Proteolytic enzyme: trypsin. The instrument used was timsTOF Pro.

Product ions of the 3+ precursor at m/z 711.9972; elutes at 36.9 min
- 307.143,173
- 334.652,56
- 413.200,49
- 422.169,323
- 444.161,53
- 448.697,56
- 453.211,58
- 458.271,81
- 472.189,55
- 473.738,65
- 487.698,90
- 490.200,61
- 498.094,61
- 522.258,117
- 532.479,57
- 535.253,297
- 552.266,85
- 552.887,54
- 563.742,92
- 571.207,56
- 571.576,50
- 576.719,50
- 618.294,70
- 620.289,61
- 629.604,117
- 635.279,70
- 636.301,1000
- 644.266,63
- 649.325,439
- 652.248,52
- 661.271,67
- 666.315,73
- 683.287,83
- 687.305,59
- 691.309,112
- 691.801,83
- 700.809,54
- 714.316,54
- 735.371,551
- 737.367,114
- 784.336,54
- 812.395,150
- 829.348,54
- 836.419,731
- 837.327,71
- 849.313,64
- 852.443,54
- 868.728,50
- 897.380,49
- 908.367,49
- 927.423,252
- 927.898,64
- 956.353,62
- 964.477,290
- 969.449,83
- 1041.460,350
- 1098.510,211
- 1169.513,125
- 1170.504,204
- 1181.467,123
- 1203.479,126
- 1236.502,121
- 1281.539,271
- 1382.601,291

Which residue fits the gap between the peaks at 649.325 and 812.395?
The peaks are 163.070 apart, matching tyrosine (Y) with residue mass 163.063.

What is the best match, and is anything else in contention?
1. VPHSEVYDNEQTVTIDC[Carbamidomethyl]K - high

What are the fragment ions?
y2: 307.143
y3: 422.169
y4: 535.253
y5: 636.301
y6: 735.371
y7: 836.419
y8: 964.477
b6: 649.325
b7: 812.395
b8: 927.423
b9: 1041.460
b10: 1170.504
y5-H2O: 618.294
y8-H2O++: 473.738
b11-NH3: 1281.539
b12-H2O++: 691.309
b12-NH3++: 691.801
int. HSEV: 453.211

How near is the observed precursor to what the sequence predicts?
The deviation from the calculated m/z of 711.9968 is +0.6 ppm.